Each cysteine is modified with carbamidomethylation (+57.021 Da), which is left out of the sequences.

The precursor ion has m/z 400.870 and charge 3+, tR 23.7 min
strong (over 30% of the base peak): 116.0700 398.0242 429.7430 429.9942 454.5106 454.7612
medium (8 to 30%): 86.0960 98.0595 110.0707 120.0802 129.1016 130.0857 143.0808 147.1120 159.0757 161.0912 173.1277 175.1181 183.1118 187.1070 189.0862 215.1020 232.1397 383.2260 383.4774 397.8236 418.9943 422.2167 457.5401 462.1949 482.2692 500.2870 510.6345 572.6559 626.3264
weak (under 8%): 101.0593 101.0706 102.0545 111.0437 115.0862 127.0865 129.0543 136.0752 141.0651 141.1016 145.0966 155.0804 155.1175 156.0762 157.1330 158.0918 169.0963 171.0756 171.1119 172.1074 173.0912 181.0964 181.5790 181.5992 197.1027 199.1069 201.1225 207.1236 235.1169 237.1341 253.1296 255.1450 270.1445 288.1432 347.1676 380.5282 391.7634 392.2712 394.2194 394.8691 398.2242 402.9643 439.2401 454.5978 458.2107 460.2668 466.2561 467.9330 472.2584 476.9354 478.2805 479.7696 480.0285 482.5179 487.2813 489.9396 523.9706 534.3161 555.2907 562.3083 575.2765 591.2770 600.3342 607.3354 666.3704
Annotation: immonium L/I = 86.0960; y1-NH3 = 158.0918; b2-NH3 = 169.0963; y1 = 175.1181; y2 = 232.1397; y5²⁺ = 288.1432; y3 = 347.1676; parent-H2O³⁺ = 394.8691; y4 = 462.1949; b7 = 555.2907; y5 = 575.2765; b8 = 626.3264
ID: KGPGAGSALDDGR (90%)
PTMs: none
Matched intensity: 8%
Bonds covered: 6 of 12
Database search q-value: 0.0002
Protein match: AP-2 complex subunit alpha-1 (AP2A1, O95782)
Measured neutral mass: 1199.588 Da

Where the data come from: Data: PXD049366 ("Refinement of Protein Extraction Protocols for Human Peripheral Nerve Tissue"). Sample species: Homo sapiens. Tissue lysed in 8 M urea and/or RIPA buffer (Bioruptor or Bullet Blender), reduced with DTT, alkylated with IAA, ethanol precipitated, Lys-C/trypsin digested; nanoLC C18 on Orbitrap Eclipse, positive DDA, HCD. The sample: material: sural nerve tissue, fresh frozen; extract: RIPA buffer then 8 M urea, Bullet Blender; dose: 4700 µg tissue. Enzymatic digestion was performed using trypsin. Run on Orbitrap Eclipse, fragmented with HCD.